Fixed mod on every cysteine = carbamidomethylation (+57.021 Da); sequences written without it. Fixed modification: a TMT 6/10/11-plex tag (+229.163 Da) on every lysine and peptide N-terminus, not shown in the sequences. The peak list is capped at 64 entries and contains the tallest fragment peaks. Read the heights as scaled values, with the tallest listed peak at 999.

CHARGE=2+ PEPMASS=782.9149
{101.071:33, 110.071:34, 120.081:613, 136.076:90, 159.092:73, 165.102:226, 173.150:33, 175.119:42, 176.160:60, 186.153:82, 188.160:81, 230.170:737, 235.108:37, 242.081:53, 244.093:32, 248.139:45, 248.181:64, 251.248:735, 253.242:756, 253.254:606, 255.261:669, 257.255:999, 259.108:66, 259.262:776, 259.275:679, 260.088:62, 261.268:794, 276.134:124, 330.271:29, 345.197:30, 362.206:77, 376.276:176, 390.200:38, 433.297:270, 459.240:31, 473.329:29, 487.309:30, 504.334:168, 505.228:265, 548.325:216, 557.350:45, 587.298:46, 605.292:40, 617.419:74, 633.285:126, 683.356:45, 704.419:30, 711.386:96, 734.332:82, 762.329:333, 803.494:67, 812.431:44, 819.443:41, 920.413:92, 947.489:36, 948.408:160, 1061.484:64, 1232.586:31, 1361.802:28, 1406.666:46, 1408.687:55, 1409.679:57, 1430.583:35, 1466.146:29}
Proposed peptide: CDQEWIQK (prob. 90%)
Mods: only the fixed ones | Chemical formula: C63[13C]8H111N15[15N]2O20S | Theoretical neutral mass: 1563.8121 Da | Intensity explained: 23% | Cleavages seen: 7 of 7 | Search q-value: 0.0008 | Observed mass: 1563.815 Da | Stretches of unproven order: none
Peak annotations:
| m/z | ion |
|---|---|
| 101.07 | immonium Q |
| 159.09 | immonium W |
| 230.17 | intact tag |
| 362.21 | a1 |
| 376.28 | y1 |
| 390.20 | b1 |
| 487.31 | y2-NH3 |
| 504.33 | y2 |
| 505.23 | b2 |
| 605.29 | a3 |
| 617.42 | y3 |
| 633.29 | b3 |
| 734.33 | a4 |
| 762.33 | b4 |
| 803.49 | y4 |
| 920.41 | a5 |
| 948.41 | b5 |
| 1061.48 | b6 |

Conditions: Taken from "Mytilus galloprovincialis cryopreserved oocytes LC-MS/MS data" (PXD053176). Material from Mytilus galloprovincialis was analysed. The sample was digested using trypsin. Acquired on LTQ Orbitrap Elite.